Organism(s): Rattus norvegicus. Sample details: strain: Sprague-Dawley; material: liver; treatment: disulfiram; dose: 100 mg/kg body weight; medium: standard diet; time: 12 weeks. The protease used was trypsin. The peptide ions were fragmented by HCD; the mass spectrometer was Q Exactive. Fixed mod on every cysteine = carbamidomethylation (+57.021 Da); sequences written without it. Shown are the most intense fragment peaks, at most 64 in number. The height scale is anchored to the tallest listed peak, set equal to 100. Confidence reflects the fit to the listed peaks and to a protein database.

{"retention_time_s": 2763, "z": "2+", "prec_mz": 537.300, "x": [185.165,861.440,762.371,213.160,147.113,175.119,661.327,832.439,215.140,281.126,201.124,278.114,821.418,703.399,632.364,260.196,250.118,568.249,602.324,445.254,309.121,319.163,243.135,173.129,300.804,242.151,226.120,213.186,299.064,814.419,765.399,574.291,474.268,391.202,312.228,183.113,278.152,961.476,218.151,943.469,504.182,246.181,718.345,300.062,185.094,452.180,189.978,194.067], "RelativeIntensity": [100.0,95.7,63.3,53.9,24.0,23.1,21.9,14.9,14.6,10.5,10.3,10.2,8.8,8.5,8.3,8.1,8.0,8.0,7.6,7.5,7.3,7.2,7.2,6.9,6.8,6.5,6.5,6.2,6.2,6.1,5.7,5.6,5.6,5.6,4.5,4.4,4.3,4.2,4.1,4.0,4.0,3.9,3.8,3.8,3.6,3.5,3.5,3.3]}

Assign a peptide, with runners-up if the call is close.
VIVTSENGVR 99%

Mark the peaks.
a2+: 185.165
y8+: 861.440
y7+: 762.371
b2+: 213.160
y1+: 175.119
y6+: 661.327
internal VT: 201.124
y4+: 445.254
internal VT-CO: 173.129
y5+: 574.291
b3+: 312.228
internal VT-H2O: 183.113

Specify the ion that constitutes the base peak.
The identity of the m/z 185.165 peak is a2+: the first 2 residues (VI), charge 1+, minus CO.

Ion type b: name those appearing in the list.
b2 and b3.